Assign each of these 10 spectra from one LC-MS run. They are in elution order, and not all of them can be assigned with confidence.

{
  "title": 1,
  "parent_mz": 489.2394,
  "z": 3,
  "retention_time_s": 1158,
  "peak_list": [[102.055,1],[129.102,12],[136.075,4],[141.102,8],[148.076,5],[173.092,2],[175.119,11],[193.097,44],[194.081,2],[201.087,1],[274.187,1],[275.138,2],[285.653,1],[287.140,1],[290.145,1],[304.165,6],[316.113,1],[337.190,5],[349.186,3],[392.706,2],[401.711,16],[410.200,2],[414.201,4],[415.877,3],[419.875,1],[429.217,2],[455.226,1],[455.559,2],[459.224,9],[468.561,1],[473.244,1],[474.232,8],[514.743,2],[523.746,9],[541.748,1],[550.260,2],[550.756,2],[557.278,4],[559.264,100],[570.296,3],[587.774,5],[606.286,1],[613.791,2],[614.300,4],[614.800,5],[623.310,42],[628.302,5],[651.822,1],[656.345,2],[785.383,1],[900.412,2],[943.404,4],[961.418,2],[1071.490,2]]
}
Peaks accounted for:
y1	175.119
y2	290.145
y5^2+	337.190
y6^2+	401.711
y7^2+	459.224
y8^2+	523.746
y9^2+	559.264
y10^2+	623.310
y10^3+	415.877
b2	349.186
b4^2+	275.138
y3-NH3	429.217
y4-NH3	557.278
y5-NH3	656.345
y6-NH3	785.383
y6-H2O^2+	392.706
y7-NH3	900.412
y8-H2O^2+	514.743
y9-H2O^2+	550.260
y9-NH3^2+	550.756
y10-H2O^2+	614.300
y10-NH3^2+	614.800
a1	193.097
internal AE-CO	173.092
internal AE	201.087
internal AED	316.113
E immonium	102.055
Y immonium	136.075
Likeliest peptide: (+57.02)-YKAEDEVQRDR
Confidence: leaning
Other possibilities: YK(+57.02)AEDEVQRDR (doubtful)
The fragments leave the site open.

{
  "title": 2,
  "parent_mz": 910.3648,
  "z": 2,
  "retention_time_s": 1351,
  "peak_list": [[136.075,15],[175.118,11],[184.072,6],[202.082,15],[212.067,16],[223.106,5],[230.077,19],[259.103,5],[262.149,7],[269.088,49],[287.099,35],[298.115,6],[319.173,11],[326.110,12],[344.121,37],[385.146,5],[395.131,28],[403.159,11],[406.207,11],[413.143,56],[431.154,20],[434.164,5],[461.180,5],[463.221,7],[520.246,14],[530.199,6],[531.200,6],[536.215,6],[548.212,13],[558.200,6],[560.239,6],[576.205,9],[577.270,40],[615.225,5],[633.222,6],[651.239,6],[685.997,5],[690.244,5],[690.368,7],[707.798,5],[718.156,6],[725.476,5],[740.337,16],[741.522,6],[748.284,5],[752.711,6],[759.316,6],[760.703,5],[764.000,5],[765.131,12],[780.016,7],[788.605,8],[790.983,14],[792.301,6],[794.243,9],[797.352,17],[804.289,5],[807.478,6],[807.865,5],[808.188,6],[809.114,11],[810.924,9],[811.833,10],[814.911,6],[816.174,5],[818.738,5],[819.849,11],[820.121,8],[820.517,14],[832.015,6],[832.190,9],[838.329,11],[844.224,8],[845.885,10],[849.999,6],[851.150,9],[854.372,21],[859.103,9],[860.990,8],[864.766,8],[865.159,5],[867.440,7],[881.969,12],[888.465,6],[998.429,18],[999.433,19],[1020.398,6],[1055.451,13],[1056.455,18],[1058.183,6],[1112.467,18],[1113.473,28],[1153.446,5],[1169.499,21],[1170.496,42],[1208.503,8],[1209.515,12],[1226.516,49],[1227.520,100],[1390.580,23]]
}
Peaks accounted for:
y1	175.118
y2	262.149
y3	319.173
y4	406.207
y5	463.221
y6	520.246
y7	577.270
y8	740.337
y9	797.352
y10	854.372
y12	998.429
y13	1055.451
y14	1112.467
y15	1169.499
y16	1226.516
b3	230.077
b4	287.099
b5	344.121
b6	431.154
b8	651.239
y7-NH3	560.239
y16-H2O	1208.503
b3-H2O	212.067
b4-H2O	269.088
b5-H2O	326.110
b6-H2O	413.143
b7-H2O	576.205
b8-H2O	633.222
b9-H2O	690.244
b11-H2O	804.289
a3	202.082
a4	259.103
a6	403.159
Y immonium	136.075
y12 13C	999.433
Likeliest peptide: (+27.99)-GGSGGSYGGGGSGGGYGGGSGSR
Confidence: fairly confident
Chemical formula: C70H102N26O32 | Bonds covered: 19 of 22

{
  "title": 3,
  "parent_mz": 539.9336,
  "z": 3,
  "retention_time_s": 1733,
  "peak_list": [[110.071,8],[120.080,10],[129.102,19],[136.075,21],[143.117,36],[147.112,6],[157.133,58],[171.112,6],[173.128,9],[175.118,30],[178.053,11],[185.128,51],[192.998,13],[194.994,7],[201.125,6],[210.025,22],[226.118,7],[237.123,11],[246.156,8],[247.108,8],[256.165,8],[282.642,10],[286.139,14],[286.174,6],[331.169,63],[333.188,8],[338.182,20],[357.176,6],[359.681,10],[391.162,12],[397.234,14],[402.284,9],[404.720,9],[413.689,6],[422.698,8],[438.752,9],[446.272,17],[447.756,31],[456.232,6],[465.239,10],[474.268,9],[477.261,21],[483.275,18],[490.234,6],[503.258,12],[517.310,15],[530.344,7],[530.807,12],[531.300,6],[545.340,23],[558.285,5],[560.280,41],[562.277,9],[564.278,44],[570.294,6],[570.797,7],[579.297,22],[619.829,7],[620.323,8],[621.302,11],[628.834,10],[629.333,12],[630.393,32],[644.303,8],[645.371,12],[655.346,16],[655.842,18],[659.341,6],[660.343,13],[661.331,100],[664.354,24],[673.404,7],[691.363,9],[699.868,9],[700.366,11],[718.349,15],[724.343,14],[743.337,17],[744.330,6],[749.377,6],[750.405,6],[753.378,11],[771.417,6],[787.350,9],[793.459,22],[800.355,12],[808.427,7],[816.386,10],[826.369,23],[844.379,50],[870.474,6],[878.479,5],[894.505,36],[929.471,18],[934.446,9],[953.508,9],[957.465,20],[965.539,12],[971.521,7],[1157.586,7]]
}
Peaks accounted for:
y1	175.118
y2	338.182
y4	564.278
y4^2+	282.642
y5	661.331
y5^2+	331.169
y12^2+	724.343
b1	171.112
b3	357.176
b6	743.337
b7	844.379
b7^2+	422.698
b8	957.465
y5-NH3	644.303
b7-H2O	826.369
b7-H2O^2+	413.689
a1	143.117
a7	816.386
a8	929.471
Y immonium	136.075
Likeliest peptide: (+57.02)-LGERDDTIPPEYR
Confidence: doubtful
Other possibilities: LGE(+57.02)RDDTIPPEYR (doubtful); LGERDD(+57.02)TIPPEYR (doubtful); LGERD(+57.02)DTIPPEYR (doubtful)
The fragments leave the site open.

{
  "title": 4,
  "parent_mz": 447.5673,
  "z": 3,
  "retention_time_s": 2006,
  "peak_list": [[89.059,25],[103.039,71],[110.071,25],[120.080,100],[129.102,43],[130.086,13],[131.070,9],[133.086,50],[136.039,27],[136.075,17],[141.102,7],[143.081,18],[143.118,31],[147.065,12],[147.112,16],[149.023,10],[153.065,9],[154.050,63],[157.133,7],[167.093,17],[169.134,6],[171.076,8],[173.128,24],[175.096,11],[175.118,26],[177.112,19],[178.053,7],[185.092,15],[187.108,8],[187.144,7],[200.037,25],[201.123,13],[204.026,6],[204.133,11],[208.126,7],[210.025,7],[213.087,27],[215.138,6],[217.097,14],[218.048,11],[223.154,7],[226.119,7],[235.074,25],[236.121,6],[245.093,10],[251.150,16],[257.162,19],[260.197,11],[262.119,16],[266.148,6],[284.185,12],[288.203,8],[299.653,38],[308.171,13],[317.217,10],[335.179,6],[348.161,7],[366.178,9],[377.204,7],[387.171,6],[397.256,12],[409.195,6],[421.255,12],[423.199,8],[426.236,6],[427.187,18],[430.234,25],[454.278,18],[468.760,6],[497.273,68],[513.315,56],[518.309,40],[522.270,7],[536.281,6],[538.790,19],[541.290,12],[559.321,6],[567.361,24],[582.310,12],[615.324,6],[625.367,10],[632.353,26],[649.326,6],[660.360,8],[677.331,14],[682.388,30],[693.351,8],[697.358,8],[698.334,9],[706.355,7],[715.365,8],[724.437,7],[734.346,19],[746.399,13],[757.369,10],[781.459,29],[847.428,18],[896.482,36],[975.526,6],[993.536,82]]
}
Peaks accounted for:
y1	147.112
y2	260.197
y3	454.278
y4	567.361
y4^2+	284.185
y5	682.388
y6	781.459
y7	896.482
y8	993.536
y8^2+	497.273
b2	201.123
b3	348.161
y1-H2O	129.102
y1-NH3	130.086
y8-H2O	975.526
a2	173.128
precursor-CH4SO^3+	426.236
internal LH(+57.02)I	421.255
internal DLH(+57.02)	423.199
internal VDLH(+57.02)	522.270
internal DLH(+57.02)I	536.281
internal PDVDLH(+57.02)	734.346
H immonium	110.071
Likeliest peptide: ISM(+15.99)PDVDLH(+57.02)IK
Confidence: doubtful
Other possibilities: ISM(+15.99)PDVDLH(+57.02)LK (doubtful)
I/L variants: identical fragment masses.

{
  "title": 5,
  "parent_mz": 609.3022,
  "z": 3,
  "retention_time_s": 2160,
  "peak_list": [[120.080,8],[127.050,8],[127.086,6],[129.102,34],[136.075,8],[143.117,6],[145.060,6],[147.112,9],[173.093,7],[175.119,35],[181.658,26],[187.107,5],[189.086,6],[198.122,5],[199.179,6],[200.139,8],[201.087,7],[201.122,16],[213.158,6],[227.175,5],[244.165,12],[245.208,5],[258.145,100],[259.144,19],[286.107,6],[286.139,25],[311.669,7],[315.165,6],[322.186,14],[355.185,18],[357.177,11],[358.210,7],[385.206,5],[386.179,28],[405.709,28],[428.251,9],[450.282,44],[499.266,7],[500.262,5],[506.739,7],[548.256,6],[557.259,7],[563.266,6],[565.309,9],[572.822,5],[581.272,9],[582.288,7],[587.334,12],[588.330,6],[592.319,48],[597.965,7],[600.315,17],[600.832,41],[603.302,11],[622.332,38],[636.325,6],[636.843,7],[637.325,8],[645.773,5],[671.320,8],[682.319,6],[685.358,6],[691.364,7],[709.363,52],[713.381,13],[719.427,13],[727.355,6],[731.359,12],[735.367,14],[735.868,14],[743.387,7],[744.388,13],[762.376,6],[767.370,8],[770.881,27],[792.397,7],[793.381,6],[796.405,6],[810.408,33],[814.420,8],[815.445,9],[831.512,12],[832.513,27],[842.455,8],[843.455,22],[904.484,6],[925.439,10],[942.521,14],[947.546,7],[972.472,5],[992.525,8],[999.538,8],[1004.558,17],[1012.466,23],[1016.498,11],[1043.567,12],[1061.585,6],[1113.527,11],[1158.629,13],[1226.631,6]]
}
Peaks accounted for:
y1	147.112
y3	450.282
y4	565.309
y5	622.332
y5^2+	311.669
y6	709.363
y6^2+	355.185
y7	810.408
y7^2+	405.709
y8	925.439
y9	1012.466
y9^2+	506.739
y10	1113.527
y10^2+	557.259
y12^2+	671.320
y13^2+	735.367
y14^2+	770.881
b2	286.139
b3	357.177
b6	713.381
b7	814.420
b9	1016.498
y1-H2O	129.102
y7-H2O	792.397
y7-NH3	793.381
y10-H2O^2+	548.256
y14-NH3^2+	762.376
b5-H2O	582.288
a1	145.060
a2	258.145
precursor-H2O^3+	603.302
internal TS	189.086
internal AK	200.139
internal AKD	315.165
internal LAKD	428.251
F immonium	120.080
y13^2+ 13C	735.868
Likeliest peptide: (+57.02)-DLAKDITSDTSGDFRK
Confidence: tentative
Other possibilities: D(+57.02)LAKDITSDTSGDFRK (doubtful)
The fragments leave the site open.

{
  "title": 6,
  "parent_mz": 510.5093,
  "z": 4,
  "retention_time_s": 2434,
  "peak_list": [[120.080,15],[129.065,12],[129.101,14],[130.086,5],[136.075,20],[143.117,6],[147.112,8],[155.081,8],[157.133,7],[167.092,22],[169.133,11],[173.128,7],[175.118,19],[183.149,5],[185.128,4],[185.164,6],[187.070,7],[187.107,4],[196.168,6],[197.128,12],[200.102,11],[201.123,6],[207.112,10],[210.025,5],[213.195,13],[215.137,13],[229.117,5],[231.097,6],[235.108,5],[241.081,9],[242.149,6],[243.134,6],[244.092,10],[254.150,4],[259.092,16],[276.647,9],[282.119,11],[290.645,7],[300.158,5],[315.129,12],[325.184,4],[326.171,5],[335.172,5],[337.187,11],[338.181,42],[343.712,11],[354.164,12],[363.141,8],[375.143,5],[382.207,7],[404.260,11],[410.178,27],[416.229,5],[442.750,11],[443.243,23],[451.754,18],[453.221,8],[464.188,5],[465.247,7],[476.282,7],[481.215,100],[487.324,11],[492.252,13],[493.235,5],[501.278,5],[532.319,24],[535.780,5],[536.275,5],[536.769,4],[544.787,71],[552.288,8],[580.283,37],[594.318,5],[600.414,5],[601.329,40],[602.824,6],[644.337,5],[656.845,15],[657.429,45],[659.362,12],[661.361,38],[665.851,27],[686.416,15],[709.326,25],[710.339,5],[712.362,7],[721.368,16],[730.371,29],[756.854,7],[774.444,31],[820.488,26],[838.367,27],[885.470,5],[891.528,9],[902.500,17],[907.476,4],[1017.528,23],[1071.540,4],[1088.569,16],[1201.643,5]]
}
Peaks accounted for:
y1	175.118
y3	404.260
y4	532.319
y5	661.361
y6	774.444
y7	902.500
y7^2+	451.754
y8	1017.528
y9	1088.569
y9^2+	544.787
y10	1201.643
y10^2+	601.329
y11^2+	665.851
y12^2+	730.371
b2	282.119
b3	410.178
b4	481.215
b5	580.283
b5^2+	290.645
b6	709.326
b7	838.367
y5-NH3	644.337
y7-NH3	885.470
y7-H2O^2+	442.750
y7-NH3^2+	443.243
y9-NH3	1071.540
y9-H2O^2+	535.780
y9-NH3^2+	536.275
y11-H2O^2+	656.845
y12-H2O^2+	721.368
b4-NH3	464.188
a1	167.092
a4	453.221
a5	552.288
internal LA-CO	157.133
internal LA	185.128
internal AD	187.070
internal QA	200.102
internal VE-CO	201.123
internal EL-CO	215.137
internal VE	229.117
internal EE-CO	231.097
internal EE-H2O	241.081
internal QL	242.149
internal EL	243.134
internal DQ	244.092
internal EE	259.092
internal ADQ	315.129
Likeliest peptide: H(+57.02)SQAVEELADQLEQTKR
Confidence: tentative
Other possibilities: (+57.02)-HSQAVEELADQLEQTKR (doubtful)
The fragments leave the site open.

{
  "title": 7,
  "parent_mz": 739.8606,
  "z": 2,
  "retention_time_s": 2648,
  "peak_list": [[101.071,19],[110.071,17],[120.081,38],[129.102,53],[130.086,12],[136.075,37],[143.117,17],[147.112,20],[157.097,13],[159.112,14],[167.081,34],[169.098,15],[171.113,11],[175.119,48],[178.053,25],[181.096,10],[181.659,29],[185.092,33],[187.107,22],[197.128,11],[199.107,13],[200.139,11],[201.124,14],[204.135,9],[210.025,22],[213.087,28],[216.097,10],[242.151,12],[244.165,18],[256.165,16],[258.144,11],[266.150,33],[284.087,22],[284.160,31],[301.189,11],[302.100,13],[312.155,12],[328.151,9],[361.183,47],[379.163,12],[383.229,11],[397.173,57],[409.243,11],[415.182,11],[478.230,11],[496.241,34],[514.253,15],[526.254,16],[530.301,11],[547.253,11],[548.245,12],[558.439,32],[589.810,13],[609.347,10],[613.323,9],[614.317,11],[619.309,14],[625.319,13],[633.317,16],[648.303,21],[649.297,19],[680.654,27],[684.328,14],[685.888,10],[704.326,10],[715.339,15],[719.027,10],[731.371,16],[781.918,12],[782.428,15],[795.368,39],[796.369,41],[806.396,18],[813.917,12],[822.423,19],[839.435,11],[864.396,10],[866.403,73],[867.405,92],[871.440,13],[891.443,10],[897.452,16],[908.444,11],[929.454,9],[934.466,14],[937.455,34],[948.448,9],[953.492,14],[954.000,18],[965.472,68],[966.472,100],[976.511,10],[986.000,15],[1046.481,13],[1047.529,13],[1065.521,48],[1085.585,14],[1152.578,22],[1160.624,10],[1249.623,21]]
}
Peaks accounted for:
y1	175.119
y3	361.183
y5	547.253
y6	648.303
y7	795.368
y8	866.403
y9	965.472
b3	328.151
b4	415.182
b5	514.253
b6	613.323
y9-NH3	948.448
y10-NH3	1047.529
b2-H2O	213.087
b4-H2O	397.173
b5-H2O	496.241
internal PSV-H2O	266.150
internal DGE-H2O	284.087
internal PSV	284.160
internal DGE	302.100
internal PSVV	383.229
F immonium	120.081
Likeliest peptide: (+27.99)-TTPSVVAFTADGER
Confidence: leaning

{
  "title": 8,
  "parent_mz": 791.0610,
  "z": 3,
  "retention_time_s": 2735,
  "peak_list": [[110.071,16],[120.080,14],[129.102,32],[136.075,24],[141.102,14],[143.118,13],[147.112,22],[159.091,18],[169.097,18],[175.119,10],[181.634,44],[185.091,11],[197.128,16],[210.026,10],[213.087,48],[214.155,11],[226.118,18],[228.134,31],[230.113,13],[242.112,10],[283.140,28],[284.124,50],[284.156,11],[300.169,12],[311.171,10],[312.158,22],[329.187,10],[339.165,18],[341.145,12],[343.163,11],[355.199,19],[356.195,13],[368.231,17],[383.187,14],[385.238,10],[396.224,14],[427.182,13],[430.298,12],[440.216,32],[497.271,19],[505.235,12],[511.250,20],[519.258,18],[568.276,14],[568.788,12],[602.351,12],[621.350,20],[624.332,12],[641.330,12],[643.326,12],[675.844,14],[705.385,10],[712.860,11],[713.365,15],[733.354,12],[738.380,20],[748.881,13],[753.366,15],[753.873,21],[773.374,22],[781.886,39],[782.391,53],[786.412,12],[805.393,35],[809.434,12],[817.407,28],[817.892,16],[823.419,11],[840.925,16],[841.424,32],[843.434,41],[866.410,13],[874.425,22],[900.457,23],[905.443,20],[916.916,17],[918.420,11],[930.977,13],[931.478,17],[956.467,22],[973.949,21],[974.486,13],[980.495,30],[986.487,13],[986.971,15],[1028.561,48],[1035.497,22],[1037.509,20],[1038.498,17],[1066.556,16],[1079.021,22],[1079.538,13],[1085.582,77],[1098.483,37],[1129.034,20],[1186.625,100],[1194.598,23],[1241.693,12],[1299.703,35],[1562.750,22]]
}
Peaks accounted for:
y1	147.112
y6	786.412
y7	843.434
y8	1037.509
y8^2+	519.258
y9^2+	568.788
y11^2+	675.844
y12^2+	733.354
y13	1562.750
y13^2+	781.886
y14^2+	817.407
y15^2+	874.425
y16^2+	930.977
b2	169.097
b3	284.124
b4	383.187
b5	511.250
b6	624.332
b7	738.380
y1-H2O	129.102
y13-NH3^2+	773.374
y17-NH3^2+	986.487
a2	141.102
a4	355.199
internal NAP	283.140
internal DVQ	343.163
internal QLN	356.195
internal LNAP	396.224
internal PDVD	427.182
internal PDVQ	440.216
H immonium	110.071
W immonium	159.091
y13^2+ 13C	782.391
y16^2+ 13C	931.478
Likeliest peptide: APDVQLNAPDVDVH(+57.02)GPEWNLK
Confidence: tentative
Other possibilities: APDVQLNAPDVDVHGPE(+57.02)WNLK (doubtful)
The fragments leave the site open.

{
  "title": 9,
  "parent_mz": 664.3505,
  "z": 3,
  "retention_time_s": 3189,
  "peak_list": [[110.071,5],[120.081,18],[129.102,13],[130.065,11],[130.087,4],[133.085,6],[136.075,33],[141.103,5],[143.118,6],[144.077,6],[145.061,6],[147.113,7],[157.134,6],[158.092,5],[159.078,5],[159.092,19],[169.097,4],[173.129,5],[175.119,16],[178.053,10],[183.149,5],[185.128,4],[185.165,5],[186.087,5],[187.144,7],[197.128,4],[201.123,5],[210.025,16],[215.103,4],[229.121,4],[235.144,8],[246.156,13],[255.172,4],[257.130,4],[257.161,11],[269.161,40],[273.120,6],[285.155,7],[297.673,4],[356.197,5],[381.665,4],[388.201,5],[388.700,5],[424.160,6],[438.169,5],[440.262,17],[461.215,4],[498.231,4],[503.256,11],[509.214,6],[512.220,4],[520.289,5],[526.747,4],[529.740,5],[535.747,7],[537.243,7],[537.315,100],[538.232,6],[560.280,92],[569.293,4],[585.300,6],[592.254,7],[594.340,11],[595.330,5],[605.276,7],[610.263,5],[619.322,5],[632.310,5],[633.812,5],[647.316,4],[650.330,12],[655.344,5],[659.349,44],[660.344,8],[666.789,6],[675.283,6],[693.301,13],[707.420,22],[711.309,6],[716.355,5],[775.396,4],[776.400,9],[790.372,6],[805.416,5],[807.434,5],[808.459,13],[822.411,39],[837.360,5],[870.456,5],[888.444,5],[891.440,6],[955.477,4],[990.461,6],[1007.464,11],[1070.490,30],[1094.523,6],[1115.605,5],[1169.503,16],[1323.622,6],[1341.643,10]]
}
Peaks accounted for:
y1	175.119
y4	440.262
y5	537.315
y5^2+	269.161
y7	707.420
y8	808.459
b3	424.160
b4	537.243
b5	650.330
b8	955.477
b9	1070.490
b9^2+	535.747
b12	1341.643
b14^2+	776.400
y1-NH3	158.092
y5-NH3	520.289
b5-H2O	632.310
b7-H2O	790.372
b9-H2O^2+	526.747
b11-H2O^2+	633.812
b12-H2O	1323.622
H immonium	110.071
F immonium	120.081
Likeliest peptide: DNH(+57.02)LLGTFDLTGIPPAPR
Confidence: tentative
Other possibilities: D(+57.02)NHLLGTFDLTGIPPAPR (doubtful); (+57.02)-DNHLLGTFDLTGIPPAPR (doubtful)
The fragments leave the site open.

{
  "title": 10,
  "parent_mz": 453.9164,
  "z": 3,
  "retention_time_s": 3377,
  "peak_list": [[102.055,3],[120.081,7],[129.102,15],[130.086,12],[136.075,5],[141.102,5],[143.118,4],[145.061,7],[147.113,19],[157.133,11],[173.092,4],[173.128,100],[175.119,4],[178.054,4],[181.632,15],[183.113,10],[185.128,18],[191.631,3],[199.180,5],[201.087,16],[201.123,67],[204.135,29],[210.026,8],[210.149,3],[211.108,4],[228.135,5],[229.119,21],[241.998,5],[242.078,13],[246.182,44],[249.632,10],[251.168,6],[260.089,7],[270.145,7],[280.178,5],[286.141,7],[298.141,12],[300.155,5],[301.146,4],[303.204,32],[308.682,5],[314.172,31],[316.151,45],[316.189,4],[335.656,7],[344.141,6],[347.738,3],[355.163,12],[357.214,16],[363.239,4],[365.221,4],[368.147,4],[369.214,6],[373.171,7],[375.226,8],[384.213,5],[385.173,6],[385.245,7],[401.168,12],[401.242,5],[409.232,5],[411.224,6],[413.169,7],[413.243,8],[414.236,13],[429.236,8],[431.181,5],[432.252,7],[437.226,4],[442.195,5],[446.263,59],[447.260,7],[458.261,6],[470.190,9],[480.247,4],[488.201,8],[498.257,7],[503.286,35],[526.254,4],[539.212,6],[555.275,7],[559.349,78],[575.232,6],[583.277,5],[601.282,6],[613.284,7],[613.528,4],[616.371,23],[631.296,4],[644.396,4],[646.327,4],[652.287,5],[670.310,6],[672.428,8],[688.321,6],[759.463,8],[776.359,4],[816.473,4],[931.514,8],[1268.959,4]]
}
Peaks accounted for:
y1	147.113
y2	246.182
y3	375.226
y4	446.263
y5	559.349
y5^2+	280.178
y6	672.428
y7	759.463
y8	931.514
b2	201.123
b3	316.151
b4	429.236
b5	601.282
b6	688.321
y1-H2O	129.102
y1-NH3	130.086
y3-H2O	357.214
b2-H2O	183.113
b3-H2O	298.141
b4-H2O	411.224
b5-H2O	583.277
b6-H2O	670.310
a2	173.128
a4	401.242
internal IA-CO	157.133
internal AE-CO	173.092
internal IA	185.128
internal AE	201.087
internal LD	229.119
internal D(+57.02)S-H2O	242.078
internal D(+57.02)S	260.089
internal LD(+57.02)	286.141
internal AEV	300.155
internal IAE	314.172
internal LD(+57.02)S-H2O	355.163
internal LD(+57.02)S	373.171
internal SIIA	385.245
internal DLD(+57.02)	401.168
internal IAEV	413.243
internal DLD(+57.02)S	488.201
E immonium	102.055
Likeliest peptide: SLDLD(+57.02)SIIAEVK
Confidence: leaning

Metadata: The sample derives from Mus musculus. Sample details: material: keratinocytes; genotype: Cre-inducible TurboID-MAP3K1 transgenic. Proteins were subjected to digestion with trypsin. Tandem mass spectra were obtained on Orbitrap Eclipse by means of HCD fragmentation.